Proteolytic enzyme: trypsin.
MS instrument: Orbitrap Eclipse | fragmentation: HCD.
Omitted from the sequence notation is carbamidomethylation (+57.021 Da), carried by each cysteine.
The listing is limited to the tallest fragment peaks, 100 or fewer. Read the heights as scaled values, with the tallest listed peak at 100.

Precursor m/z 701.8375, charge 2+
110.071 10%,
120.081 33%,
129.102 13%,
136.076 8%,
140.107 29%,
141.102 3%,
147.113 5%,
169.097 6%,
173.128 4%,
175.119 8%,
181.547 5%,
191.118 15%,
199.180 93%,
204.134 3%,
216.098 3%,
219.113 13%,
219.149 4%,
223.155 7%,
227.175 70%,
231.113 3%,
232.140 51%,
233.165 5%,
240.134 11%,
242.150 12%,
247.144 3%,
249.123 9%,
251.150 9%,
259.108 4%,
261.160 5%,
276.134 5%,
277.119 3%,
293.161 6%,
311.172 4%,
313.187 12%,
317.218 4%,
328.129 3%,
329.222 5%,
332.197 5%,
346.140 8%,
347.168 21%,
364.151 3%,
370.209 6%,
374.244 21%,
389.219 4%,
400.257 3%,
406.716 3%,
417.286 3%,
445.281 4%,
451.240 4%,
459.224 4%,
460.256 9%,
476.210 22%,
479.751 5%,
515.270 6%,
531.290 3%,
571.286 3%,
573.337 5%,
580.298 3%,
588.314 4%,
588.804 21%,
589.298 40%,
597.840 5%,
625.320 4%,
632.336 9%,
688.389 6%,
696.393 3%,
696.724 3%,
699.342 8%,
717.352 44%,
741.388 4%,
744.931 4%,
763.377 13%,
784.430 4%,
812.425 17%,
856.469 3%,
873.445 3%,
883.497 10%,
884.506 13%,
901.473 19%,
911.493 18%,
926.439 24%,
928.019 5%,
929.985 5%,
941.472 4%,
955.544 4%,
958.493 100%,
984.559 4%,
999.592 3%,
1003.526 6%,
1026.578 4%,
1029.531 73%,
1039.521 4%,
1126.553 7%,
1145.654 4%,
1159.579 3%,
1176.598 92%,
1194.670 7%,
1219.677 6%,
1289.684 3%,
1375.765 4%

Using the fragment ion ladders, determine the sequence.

The uncharged mass of the precursor at m/z 701.8375 (2+) is 1401.660 Da.

Beginning at water plus a proton (19.018), read the y ions from the C-terminus:
y1 175.119: +156.101 = R
y2 232.140: +57.021 = G
y3 347.168: +115.028 = D
y 531.290: +184.122 = perhaps A + L/I (order unknown)
y 632.336: +101.046 = T
y 763.377: +131.041 = M
y 926.439: +163.062 = Y
y 1039.521: +113.082 = L/I
y 1126.553: +87.032 = S
MH+ minus the last y ion: 276.11 = perhaps E + F (order unknown)

b series (read from the N-terminus; start 1.007, a proton):
b2 277.119: +276.112 = perhaps E + F (order unknown)
b3 364.151: +87.032 = S

These singly charged ions give only part of the sequence: <276.112>SLYMT<184.122>DGR. Each L may be isoleucine.

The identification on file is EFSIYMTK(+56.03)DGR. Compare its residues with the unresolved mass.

- EF: calculated 276.111, observed 276.112
- K(+56.03): calculated 184.121, observed 184.122
Whole peptide: calculated 1401.660 Da, measured 1401.660.

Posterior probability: 90%
Explained peaks: 120.081: Imm-F | 136.076: Imm-Y | 175.119: y1 | 232.140: y2 | 249.123: a2 | 259.108: b2-18 | 277.119: b2 | 346.140: b3-18 | 347.168: y3 | 364.151: b3 | 459.224: b4-18 | 531.290: y4 | 632.336: y5 | 763.377: y6 | 926.439: y7 | 1039.521: y8 | 1126.553: y9